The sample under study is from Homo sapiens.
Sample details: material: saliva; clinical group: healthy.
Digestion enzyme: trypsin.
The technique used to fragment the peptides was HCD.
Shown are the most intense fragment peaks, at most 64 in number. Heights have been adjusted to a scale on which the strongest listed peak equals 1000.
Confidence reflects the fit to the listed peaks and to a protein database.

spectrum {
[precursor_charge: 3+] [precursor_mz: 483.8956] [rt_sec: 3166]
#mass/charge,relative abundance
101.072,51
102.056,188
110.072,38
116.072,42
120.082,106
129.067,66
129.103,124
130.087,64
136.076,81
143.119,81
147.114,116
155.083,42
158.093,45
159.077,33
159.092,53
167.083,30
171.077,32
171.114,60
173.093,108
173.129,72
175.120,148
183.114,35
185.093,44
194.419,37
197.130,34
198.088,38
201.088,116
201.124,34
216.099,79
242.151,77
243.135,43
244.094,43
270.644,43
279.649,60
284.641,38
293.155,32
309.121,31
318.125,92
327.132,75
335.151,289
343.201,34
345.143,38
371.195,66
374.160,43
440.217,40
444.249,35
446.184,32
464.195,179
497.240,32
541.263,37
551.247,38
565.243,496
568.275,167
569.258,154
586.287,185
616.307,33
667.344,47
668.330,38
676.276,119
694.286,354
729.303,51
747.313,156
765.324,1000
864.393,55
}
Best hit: AGLENTVAETEC(+57.02)R
Confidence: 0.99
Alternatives: none
PTMs: carbamidomethylation on C12 | Formula: C57H96N18O24S | Monoisotopic mass: 1448.6566 Da | Error: +5.8 ppm | Share of listed intensity explained: 78% | Source protein: Keratin, type I cytoskeletal 13 (KRT13, P13646) | Protein positions: 343-355 | Organism: Homo sapiens | Measured neutral mass: 1448.665 Da | Order not shown by the fragments: A1-G2, N5-T6
Peak identities: y1 at 175.120; y2 at 335.151; y3 at 464.195; y4 at 565.243; y5 at 694.286; y6 at 765.324; y7 at 864.393; b2 at 129.067; b3 at 242.151; b4 at 371.195; b6 at 586.287; y1-NH3 at 158.093; y2-NH3 at 318.125; y3-H2O at 446.184; y5-H2O at 676.276; y6-H2O at 747.313; y6-H2O++ at 374.160; b6-H2O at 568.275; b6-NH3 at 569.258; b7-H2O at 667.344; b7-NH3 at 668.330; a2 at 101.072; a4 at 343.201; GL-CO internal at 143.119; GL internal at 171.114; AE-CO internal at 173.093; TV-CO internal at 173.129; TV-H2O internal at 183.114; NT-H2O internal at 198.088; AE internal at 201.088; TV internal at 201.124; NT internal at 216.099; LE internal at 243.135; EN internal at 244.094; ENT-H2O internal at 327.132; ENT internal at 345.143; immonium E at 102.056